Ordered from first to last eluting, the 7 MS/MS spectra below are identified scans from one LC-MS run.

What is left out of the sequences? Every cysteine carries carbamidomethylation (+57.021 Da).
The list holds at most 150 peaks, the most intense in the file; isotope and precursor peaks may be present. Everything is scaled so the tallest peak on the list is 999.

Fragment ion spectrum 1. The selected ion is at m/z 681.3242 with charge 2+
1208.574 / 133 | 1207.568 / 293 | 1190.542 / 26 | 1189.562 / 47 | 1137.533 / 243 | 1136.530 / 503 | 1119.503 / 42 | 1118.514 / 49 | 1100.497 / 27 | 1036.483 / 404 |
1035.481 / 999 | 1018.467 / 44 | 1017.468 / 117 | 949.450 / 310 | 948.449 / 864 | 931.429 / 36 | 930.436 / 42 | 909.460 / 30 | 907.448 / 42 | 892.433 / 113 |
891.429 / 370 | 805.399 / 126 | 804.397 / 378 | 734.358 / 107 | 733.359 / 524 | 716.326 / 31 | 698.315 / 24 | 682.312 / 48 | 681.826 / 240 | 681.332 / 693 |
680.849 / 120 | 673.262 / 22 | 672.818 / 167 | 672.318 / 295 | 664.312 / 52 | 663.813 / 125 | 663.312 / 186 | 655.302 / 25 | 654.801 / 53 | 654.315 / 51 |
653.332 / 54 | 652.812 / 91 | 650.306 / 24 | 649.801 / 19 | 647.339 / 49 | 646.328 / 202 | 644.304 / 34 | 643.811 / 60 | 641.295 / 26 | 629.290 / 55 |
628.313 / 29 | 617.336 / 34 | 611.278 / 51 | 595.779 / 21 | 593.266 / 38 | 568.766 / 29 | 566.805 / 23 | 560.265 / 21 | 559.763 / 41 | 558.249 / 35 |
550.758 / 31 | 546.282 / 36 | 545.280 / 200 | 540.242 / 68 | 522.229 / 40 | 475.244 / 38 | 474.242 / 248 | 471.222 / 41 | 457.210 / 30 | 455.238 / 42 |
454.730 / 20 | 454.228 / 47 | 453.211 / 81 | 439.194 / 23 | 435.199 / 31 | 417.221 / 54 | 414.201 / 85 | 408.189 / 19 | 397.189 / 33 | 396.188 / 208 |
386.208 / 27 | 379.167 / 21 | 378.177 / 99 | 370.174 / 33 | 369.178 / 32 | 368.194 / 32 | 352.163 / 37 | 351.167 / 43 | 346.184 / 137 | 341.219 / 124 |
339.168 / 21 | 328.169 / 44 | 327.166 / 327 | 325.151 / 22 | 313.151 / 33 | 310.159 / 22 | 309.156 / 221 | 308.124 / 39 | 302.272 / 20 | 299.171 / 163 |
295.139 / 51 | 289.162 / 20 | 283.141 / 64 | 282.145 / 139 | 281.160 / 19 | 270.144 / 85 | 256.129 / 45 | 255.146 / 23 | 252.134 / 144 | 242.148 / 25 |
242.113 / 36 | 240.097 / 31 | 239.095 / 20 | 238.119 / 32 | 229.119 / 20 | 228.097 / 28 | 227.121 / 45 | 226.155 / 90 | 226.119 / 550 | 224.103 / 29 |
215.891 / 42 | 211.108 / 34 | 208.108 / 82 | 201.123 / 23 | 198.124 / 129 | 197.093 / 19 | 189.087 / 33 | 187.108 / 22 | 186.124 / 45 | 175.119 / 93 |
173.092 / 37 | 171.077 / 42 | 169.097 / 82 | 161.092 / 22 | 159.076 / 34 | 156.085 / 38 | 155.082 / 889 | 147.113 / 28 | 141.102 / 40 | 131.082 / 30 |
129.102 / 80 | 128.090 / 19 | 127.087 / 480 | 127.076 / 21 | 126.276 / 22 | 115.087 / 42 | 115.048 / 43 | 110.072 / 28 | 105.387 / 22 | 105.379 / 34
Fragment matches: 175.119 y1, 289.162 y2, 346.184 y3, 417.221 y4, 474.242 y5, 545.280 y6, 646.328 y7, 733.359 y8, 804.397 y9, 891.429 y10, 948.449 y11, 1035.481 y12, 1136.530 y13, 568.766 y13++, 1207.568 y14, 652.812 y15++, 155.082 b2, 226.119 b3, 327.166 b4, 414.201 b5, 471.222 b6, 558.249 b7, 629.290 b8, 716.326 b9, 628.313 y7-H2O, 930.436 y11-H2O, 1017.468 y12-H2O, 1118.514 y13-H2O, 1119.503 y13-NH3, 559.763 y13-H2O++, 1189.562 y14-H2O, 1190.542 y14-NH3, 595.779 y14-NH3++, 643.811 y15-H2O++, 644.304 y15-NH3++, 208.108 b3-H2O, 309.156 b4-H2O, 396.188 b5-H2O, 453.211 b6-H2O, 540.242 b7-H2O, 611.278 b8-H2O, 698.315 b9-H2O, 127.087 a2, 198.124 a3, 299.171 a4, 672.318 precursor-H2O++, 131.082 internal-SA-CO, 141.102 internal-PA-CO, 159.076 internal-SA, 161.092 internal-TS-CO, 169.097 internal-PA, 171.077 internal-TS-H2O, 173.092 internal-AT, 189.087 internal-TS, 252.134 internal-PAT-H2O, 270.144 internal-PAT, 128.090 a2 13C, 156.085 b2 13C, 227.121 b3 13C, 310.159 b4-H2O 13C, 328.169 b4 13C, 397.189 b5-H2O 13C, 475.244 y5 13C, 546.282 y6 13C, 560.265 y13-H2O++ 13C, 672.818 precursor-H2O++ 13C, 734.358 y8 13C, 805.399 y9 13C, 892.433 y10 13C, 949.450 y11 13C, 1018.467 y12-H2O 13C, 1036.483 y12 13C, 1137.533 y13 13C, 1208.574 y14 13C
Proposed peptide: GPATSGSASTAGAGNR (confidence 0.99)
Theoretical neutral mass: 1360.6331 Da | Error: +0.5 ppm | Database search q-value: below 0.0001 | Source protein: MIF4G domain-containing protein (Esi_0383_0024, D7FZS3)

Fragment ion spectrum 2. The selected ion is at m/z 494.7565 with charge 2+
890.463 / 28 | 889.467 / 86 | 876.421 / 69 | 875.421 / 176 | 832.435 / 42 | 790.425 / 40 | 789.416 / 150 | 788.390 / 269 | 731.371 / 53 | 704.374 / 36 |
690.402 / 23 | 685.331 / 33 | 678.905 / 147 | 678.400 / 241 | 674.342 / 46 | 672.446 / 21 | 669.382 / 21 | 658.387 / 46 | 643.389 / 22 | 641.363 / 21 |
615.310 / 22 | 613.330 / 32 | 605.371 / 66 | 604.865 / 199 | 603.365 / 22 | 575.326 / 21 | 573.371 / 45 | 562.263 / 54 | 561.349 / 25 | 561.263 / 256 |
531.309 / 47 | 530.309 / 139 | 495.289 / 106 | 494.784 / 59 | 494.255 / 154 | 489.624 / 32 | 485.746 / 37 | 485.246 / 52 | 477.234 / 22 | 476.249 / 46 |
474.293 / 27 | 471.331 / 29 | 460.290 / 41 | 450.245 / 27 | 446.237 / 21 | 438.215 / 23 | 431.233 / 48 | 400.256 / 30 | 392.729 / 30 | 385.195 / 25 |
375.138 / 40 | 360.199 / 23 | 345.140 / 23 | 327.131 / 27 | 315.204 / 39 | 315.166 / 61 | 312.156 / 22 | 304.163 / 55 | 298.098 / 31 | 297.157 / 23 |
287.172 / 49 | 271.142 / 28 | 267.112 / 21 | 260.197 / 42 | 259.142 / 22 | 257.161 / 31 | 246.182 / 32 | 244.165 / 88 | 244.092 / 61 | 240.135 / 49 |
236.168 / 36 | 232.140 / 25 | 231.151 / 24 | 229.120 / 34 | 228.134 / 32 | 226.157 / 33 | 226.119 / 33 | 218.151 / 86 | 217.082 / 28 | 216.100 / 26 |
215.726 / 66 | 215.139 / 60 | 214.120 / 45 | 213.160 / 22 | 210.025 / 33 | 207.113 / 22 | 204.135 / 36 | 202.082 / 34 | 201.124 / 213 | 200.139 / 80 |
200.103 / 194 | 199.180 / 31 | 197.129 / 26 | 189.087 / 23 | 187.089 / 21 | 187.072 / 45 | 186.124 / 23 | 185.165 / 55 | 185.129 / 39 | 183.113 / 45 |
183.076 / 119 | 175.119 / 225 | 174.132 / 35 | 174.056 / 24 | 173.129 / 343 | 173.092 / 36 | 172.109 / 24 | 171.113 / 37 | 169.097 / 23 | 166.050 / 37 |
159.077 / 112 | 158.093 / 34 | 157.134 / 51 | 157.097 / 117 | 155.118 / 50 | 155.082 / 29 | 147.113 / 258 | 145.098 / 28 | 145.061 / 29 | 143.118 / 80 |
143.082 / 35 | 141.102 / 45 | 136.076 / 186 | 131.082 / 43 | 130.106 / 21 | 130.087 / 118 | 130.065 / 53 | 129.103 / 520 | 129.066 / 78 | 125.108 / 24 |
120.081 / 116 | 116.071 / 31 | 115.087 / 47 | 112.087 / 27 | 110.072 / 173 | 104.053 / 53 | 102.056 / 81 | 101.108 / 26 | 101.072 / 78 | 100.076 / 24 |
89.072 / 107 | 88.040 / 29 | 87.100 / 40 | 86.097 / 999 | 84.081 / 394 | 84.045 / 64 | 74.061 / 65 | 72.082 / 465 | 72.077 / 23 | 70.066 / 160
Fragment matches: 175.119 y1, 304.163 y2, 561.263 y5, 674.342 y6, 731.371 y7, 788.390 y8, 875.421 y9, 438.215 y9++, 201.124 b2, 315.166 b4, 158.093 y1-NH3, 183.113 b2-H2O, 240.135 b3-H2O, 297.157 b4-H2O, 173.129 a2, 287.172 a4, 202.082 internal-SGG, 228.134 internal-GGL, 84.045 immonium E-H2O, 86.097 immonium L/I, 102.056 immonium E, 112.087 immonium R-NH3, 87.100 immonium L/I 13C, 174.132 a2 13C, 562.263 y5 13C, 876.421 y9 13C
Proposed peptide: LSGGLGAEER (confidence 0.99)
Theoretical neutral mass: 987.4985 Da | Error: -0.1 ppm | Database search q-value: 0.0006 | Source protein: Uncharacterized protein (Esi_0104_0073, D7FH24)

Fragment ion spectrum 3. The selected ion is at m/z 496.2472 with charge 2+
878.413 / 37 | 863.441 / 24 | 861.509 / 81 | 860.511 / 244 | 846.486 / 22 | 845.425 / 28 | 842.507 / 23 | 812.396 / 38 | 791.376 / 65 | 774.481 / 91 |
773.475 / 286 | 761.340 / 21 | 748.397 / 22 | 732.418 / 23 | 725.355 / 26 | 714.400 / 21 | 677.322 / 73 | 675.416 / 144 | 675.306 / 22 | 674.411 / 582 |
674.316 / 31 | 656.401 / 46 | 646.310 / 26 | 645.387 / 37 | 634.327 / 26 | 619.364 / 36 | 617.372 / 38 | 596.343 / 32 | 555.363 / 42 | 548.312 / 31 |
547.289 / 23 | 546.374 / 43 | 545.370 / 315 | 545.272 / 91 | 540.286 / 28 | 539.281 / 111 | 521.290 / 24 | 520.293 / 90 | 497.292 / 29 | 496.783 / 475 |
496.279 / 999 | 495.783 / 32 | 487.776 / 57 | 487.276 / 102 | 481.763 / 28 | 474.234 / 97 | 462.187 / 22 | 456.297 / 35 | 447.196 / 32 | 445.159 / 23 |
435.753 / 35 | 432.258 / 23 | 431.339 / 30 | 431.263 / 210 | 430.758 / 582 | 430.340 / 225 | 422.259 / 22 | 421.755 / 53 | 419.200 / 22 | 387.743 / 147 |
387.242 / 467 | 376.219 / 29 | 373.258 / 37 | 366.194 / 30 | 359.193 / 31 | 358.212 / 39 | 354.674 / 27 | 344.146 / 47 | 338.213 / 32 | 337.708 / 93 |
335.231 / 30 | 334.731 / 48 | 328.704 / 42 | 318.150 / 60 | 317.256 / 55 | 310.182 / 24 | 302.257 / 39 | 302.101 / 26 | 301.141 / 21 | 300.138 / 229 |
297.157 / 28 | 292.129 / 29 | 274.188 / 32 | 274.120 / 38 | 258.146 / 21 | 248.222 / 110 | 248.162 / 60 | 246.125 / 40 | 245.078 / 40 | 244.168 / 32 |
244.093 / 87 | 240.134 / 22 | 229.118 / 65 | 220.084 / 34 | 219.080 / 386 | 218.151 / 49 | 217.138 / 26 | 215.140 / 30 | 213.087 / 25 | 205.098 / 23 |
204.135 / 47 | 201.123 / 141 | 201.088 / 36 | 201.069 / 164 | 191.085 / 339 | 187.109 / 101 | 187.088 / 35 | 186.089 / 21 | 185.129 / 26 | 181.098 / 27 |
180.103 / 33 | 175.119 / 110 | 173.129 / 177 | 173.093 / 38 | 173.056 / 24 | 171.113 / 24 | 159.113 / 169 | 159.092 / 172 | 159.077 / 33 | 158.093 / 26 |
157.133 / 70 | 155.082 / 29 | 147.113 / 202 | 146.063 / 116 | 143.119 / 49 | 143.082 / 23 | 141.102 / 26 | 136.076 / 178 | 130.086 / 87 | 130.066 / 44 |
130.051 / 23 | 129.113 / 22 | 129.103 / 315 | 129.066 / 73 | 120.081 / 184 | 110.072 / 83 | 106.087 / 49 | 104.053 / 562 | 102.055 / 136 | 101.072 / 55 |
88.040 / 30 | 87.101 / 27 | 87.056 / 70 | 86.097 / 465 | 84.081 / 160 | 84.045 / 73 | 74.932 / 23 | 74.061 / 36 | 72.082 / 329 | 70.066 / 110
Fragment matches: 175.119 y1, 274.188 y2, 373.258 y3, 520.293 y4, 619.364 y5, 310.182 y5++, 748.397 y6, 863.441 y7, 129.066 b2, 244.093 b3, 158.093 y1-NH3, 456.297 y4-CH4SO, 555.363 y5-CH4SO, 366.194 y6-NH3++, 845.425 y7-H2O, 101.072 a2, 72.082 immonium V, 84.045 immonium E-H2O, 88.040 immonium D, 102.055 immonium E, 104.053 immonium M, 129.113 immonium R
Proposed peptide: AGDEVM(ox)VVR (confidence 0.90)
Theoretical neutral mass: 990.4804 Da | Error: -0.6 ppm | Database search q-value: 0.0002 | Source protein: 50S ribosomal protein L24, chloroplastic (Esi_0091_0005, D7G8N0)
Further peaks fit a co-eluting peptide: SRTEAESWYQTK (3+), giving 147.113 y1, 248.162 y2, 376.219 y3, 474.234 b4, 539.281 y4, 545.272 b5, 674.316 b6, 761.340 b7, 812.396 y6

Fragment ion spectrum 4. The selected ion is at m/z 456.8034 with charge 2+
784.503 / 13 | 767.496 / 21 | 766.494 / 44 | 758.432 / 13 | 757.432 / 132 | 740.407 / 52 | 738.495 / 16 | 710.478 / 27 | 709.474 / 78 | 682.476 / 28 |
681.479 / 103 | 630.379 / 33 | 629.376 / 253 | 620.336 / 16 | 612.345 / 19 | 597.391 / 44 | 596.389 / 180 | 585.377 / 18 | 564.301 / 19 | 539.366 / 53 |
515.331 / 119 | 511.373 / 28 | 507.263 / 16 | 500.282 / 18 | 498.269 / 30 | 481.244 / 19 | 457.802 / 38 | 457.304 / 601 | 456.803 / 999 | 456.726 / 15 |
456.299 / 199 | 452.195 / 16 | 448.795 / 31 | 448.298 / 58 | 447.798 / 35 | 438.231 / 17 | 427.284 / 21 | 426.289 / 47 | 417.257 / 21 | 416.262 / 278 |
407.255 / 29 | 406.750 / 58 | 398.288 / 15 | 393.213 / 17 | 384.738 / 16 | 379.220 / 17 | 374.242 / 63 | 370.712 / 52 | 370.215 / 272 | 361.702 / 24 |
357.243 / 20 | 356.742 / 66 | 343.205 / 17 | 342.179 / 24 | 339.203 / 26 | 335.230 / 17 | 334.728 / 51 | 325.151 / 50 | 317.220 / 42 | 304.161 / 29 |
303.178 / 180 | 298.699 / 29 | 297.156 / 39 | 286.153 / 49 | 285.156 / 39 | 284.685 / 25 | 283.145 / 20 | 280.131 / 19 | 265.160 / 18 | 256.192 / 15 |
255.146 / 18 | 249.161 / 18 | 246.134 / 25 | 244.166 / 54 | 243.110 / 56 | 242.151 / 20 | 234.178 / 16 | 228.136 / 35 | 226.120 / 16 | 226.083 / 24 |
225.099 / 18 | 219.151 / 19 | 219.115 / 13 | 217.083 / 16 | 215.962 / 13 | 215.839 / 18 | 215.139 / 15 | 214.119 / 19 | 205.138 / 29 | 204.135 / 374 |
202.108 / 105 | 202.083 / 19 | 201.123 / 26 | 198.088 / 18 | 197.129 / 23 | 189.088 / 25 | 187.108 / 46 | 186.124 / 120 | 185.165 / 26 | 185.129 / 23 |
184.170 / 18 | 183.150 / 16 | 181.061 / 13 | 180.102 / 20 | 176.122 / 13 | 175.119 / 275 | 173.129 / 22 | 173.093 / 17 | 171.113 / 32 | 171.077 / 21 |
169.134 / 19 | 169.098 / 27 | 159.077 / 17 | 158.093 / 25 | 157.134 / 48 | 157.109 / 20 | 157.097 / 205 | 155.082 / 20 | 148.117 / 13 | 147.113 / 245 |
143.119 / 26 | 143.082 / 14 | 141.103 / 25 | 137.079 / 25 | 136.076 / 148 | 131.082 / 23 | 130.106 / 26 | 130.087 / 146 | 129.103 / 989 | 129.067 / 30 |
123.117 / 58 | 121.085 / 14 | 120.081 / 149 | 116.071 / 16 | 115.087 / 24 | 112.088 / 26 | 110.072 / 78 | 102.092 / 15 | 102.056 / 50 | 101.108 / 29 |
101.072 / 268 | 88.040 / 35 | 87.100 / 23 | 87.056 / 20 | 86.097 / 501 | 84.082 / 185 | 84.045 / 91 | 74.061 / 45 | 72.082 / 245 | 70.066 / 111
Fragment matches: 147.113 y1, 204.135 y2, 317.220 y3, 374.242 y4, 244.166 y5++, 539.366 b5, 596.389 b6, 298.699 b6++, 709.474 b7, 766.494 b8, 129.103 y1-H2O, 130.087 y1-NH3, 186.124 y2-H2O, 187.108 y2-NH3, 511.373 a5, 681.479 a7, 738.495 a8, 447.798 precursor-H2O++, 456.803 precursor++, 228.136 internal-GLG, 72.082 immonium V, 84.082 immonium K-NH3, 86.097 immonium L/I, 101.108 immonium K, 112.088 immonium R-NH3, 87.100 immonium L/I 13C, 130.106 y1-H2O 13C, 148.117 y1 13C, 205.138 y2 13C, 457.304 precursor++ 13C, 457.802 precursor++ 13C2, 597.391 b6 13C, 682.476 a7 13C, 710.478 b7 13C, 767.496 b8 13C
Proposed peptide: RVAVIGLGK (confidence 0.99)
Theoretical neutral mass: 911.5916 Da | Error: +0.7 ppm | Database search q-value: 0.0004 | Source protein: Leucyl aminopeptidase (Esi_0355_0015, D7FZ52)

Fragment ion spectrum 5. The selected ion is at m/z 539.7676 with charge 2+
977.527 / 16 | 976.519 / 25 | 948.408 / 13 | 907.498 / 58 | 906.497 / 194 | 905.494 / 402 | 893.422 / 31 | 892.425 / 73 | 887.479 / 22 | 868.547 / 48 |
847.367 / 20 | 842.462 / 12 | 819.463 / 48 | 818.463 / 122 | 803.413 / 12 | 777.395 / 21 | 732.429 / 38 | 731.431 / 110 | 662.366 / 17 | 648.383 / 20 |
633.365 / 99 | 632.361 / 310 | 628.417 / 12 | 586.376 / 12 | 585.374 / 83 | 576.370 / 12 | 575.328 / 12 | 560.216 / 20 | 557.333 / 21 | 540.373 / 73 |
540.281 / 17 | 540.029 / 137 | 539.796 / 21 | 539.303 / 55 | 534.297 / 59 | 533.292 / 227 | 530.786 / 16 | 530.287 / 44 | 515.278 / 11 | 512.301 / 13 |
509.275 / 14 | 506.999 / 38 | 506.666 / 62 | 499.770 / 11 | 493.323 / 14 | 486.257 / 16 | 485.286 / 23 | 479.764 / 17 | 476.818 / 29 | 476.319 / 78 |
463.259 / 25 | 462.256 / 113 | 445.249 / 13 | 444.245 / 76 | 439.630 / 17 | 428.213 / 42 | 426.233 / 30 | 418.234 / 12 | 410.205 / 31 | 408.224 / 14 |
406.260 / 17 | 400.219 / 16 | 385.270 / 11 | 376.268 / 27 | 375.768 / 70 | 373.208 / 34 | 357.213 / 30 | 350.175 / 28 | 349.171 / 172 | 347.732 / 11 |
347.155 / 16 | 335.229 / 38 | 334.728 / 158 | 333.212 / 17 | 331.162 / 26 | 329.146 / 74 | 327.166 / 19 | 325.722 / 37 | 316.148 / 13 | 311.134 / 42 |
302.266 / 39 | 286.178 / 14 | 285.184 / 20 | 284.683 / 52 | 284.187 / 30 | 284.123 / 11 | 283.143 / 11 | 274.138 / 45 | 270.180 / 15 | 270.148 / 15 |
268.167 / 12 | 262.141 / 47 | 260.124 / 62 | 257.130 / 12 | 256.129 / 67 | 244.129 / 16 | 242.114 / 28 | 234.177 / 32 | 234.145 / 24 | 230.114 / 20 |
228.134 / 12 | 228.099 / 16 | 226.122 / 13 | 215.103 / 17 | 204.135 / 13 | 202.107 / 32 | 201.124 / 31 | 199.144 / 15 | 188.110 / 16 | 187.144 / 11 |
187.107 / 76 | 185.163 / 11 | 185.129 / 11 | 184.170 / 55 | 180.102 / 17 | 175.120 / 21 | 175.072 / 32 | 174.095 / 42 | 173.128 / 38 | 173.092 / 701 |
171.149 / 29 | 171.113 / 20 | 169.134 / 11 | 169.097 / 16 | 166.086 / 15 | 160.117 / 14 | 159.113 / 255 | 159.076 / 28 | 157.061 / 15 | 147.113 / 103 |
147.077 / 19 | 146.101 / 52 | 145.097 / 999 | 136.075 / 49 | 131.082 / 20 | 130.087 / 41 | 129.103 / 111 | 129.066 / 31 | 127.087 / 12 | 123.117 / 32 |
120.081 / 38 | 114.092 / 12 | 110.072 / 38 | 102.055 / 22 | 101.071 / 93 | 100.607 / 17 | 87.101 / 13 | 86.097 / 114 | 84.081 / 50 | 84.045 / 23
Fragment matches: 147.113 y1, 234.145 y2, 333.212 y3, 462.256 y4, 662.366 y6, 777.395 y7, 892.425 y8, 187.107 b2, 129.103 y1-H2O, 130.087 y1-NH3, 444.245 y4-H2O, 557.333 y5-H2O, 169.097 b2-H2O, 284.123 b3-H2O, 159.113 a2, 274.138 a3, 84.045 immonium E-H2O, 84.081 immonium K-NH3, 86.097 immonium L/I, 102.055 immonium E, 87.101 immonium L/I 13C, 160.117 a2 13C, 188.110 b2 13C, 445.249 y4-H2O 13C, 463.259 y4 13C, 893.422 y8 13C
Proposed peptide: SVDDSLEVSK (confidence 0.99)
Theoretical neutral mass: 1077.5190 Da | Error: +1.5 ppm | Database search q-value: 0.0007 | Source protein: Coatomer protein complex, beta sub-unit (CPC13, D8LDW2)
Further peaks fit a co-eluting peptide: TASSVVALSDK (2+), giving 173.092 b2, 260.124 b3, 262.141 y2, 347.155 b4, 349.171 y3, 533.292 y5, 632.361 y6, 731.431 y7, 818.463 y8, 905.494 y9

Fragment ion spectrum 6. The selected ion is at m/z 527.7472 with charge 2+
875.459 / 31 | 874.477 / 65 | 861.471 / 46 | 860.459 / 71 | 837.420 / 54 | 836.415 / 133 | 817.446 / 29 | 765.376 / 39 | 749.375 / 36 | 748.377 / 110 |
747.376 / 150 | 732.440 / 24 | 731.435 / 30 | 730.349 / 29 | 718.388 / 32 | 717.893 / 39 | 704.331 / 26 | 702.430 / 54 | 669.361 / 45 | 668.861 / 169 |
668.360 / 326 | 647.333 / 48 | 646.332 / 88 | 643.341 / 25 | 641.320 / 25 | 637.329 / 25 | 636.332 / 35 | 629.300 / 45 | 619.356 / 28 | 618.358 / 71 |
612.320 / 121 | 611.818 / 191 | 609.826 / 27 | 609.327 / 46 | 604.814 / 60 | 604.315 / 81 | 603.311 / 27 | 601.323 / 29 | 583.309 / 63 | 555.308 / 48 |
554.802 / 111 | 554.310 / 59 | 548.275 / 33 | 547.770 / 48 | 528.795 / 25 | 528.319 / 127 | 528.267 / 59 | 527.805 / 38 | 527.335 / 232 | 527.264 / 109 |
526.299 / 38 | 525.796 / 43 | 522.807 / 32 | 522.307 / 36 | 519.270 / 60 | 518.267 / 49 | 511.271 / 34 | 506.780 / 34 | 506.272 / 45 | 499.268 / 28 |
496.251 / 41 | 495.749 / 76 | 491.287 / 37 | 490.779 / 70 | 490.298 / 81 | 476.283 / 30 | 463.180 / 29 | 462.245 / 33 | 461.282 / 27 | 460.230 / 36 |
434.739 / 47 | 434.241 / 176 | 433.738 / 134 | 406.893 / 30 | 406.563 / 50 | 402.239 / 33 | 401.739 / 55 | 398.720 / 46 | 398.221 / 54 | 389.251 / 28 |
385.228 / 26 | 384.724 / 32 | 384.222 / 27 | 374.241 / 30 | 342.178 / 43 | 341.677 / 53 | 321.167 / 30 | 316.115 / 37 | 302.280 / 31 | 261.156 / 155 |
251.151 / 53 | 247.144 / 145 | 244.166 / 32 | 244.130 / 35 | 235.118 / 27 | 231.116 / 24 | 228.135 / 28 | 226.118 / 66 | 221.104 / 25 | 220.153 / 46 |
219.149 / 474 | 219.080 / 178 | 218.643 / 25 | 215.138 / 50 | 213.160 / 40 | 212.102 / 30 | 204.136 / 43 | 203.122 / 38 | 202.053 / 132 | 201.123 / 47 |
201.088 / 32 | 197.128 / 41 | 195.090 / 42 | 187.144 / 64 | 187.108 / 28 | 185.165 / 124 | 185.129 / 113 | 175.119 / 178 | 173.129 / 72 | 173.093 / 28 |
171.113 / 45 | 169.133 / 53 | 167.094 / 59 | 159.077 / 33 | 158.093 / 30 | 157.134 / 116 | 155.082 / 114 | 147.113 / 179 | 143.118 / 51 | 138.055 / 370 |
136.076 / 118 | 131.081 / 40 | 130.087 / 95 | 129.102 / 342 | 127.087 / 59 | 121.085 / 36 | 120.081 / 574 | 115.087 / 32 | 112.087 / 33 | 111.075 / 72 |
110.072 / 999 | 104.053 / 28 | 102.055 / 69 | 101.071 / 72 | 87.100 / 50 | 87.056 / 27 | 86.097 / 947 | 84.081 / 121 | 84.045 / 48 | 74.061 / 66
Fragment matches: 147.113 y1, 261.156 y2, 374.241 y3, 636.332 y5, 765.376 y6, 836.415 y7, 219.080 b2, 129.102 y1-H2O, 130.087 y1-NH3, 244.130 y2-NH3, 155.082 b2-CH4SO, 226.118 b3-CH4SO, 495.749 precursor-CH4SO++, 316.115 internal-AED, 463.180 internal-AEDF, 84.045 immonium E-H2O, 84.081 immonium K-NH3, 86.097 immonium L/I, 87.056 immonium N, 102.055 immonium E, 104.053 immonium M, 120.081 immonium F, 87.100 immonium L/I 13C, 121.085 immonium F 13C, 496.251 precursor-CH4SO++ 13C, 637.329 y5 13C, 837.420 y7 13C
Proposed peptide: AM(ox)AEDFINK (confidence 0.99)
Theoretical neutral mass: 1053.4801 Da | Error: -0.2 ppm | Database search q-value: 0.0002 | Source protein: Cyclic nucleotide-binding domain-containing protein (Esi_0173_0022, D7FN16)

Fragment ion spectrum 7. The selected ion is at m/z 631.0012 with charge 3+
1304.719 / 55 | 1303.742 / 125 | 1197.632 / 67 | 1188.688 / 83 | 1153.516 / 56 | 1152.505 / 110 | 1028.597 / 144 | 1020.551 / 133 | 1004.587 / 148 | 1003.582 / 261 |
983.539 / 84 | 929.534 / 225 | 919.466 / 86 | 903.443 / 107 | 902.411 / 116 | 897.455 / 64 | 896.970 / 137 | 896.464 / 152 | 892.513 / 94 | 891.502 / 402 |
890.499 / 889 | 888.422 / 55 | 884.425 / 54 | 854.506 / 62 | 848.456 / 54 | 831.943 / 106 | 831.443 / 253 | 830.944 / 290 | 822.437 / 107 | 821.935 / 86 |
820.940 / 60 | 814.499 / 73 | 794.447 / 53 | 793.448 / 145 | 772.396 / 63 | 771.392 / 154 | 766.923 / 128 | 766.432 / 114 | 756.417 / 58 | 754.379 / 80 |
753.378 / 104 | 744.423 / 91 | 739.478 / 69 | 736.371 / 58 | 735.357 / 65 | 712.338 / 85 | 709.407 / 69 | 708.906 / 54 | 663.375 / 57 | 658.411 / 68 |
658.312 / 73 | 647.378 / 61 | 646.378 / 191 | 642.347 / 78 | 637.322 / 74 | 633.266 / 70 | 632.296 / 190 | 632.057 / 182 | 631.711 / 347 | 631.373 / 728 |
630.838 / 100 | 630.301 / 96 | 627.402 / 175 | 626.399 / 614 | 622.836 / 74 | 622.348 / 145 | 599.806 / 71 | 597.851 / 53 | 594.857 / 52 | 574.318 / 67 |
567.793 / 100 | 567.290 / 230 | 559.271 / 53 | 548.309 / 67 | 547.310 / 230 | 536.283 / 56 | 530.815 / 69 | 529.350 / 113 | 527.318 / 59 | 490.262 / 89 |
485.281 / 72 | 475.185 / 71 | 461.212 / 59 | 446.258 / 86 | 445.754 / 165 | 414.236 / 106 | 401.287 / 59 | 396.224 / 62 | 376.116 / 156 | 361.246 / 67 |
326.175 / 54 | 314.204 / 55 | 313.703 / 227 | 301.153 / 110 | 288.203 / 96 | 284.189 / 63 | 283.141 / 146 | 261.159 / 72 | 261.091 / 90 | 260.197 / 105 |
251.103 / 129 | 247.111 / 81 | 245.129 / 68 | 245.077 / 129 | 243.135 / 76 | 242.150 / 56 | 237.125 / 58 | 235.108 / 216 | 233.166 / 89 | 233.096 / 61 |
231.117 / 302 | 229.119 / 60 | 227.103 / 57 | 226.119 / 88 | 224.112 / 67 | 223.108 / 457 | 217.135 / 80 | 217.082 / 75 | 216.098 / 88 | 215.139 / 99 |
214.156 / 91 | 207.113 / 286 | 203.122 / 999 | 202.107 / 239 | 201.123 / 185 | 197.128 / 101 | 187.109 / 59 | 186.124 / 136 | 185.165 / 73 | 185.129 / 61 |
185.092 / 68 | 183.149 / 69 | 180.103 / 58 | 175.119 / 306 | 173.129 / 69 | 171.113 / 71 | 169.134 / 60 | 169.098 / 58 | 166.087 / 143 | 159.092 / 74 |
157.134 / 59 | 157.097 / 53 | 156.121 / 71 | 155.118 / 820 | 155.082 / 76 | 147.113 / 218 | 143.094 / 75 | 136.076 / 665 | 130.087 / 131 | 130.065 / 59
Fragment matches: 147.113 y1, 260.197 y2, 361.246 y3, 547.310 y5, 646.378 y6, 793.448 y7, 890.499 y8, 445.754 y8++, 1003.582 y9, 594.857 y11++, 708.906 y13++, 830.944 y15++, 896.464 y16++, 231.117 b2, 475.185 b4, 888.422 b8, 130.087 y1-NH3, 821.935 y15-H2O++, 822.437 y15-NH3++, 203.122 a2, 301.153 internal-DGK, 376.116 internal-MED, 414.236 internal-IDGK, 446.258 y8++ 13C, 548.309 y5 13C, 647.378 y6 13C, 709.407 y13++ 13C, 794.447 y7 13C, 831.443 y15++ 13C, 831.943 y15++ 13C2, 891.502 y8 13C, 892.513 y8 13C2, 896.970 y16++ 13C, 1004.587 y9 13C
Proposed peptide: VMEDIDGKLPFVGETLK (confidence 0.99)
Theoretical neutral mass: 1889.9809 Da | Error: +0.5 ppm | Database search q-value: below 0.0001 | Source protein: Uroporphyrinogen decarboxylase, chloroplast (UROD1, D7FQS7)

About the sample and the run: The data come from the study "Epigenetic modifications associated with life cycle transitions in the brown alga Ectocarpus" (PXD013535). Source organism: Ectocarpus siliculosus. Conditions of this sample: strain: Ec32; material: histones from isolated nuclei; extract: acid-extracted histones, SDS-PAGE gel band, protease digest. The protease here was trypsin. Acquired on Q Exactive HF-X with HCD.